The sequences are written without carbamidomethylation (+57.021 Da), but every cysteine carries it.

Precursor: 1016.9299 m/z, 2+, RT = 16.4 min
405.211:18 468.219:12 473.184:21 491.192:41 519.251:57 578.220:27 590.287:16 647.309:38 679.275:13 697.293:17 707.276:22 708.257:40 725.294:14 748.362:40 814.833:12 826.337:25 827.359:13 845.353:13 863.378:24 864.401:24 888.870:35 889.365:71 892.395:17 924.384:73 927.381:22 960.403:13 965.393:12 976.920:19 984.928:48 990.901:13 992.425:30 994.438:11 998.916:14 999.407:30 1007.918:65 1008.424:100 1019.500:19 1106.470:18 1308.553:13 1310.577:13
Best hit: NAASM[Oxidation]SFTTNEDTGANETR (prob. 0.99)
Elemental formula: C79H125N25O36S
Precursor mass error: +0.6 ppm
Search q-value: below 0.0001
Order not shown by the fragments: N1-A2, E17-R19
Ions assigned:
y3+: 405.211
y4+: 519.251
y5+: 590.287
y6+: 647.309
y7+: 748.362
y8+: 863.378
y9+: 992.425
y10+: 1106.470
y12+: 1308.553
y15++: 845.353
y16++: 888.870
y17++: 924.384
b5+: 491.192
b6+: 578.220
b7+: 725.294
b8+: 826.337
b9+: 927.381
b5-H2O+: 473.184
b7-H2O+: 707.276
b7-NH3+: 708.257
a7+: 697.293
p-CH4SO++: 984.928
p-H2O++: 1007.918
p-NH3++: 1008.424
y16++ iso1: 889.365

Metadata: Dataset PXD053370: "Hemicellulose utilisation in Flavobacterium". The specimen is from Flavobacterium sp. F52. Conditions of this sample: strain: DSM2064 (UW101); material: whole cells; medium: minimal A medium with xyloglucan. For digestion, trypsin was used. Mass spectrometer: Orbitrap Fusion.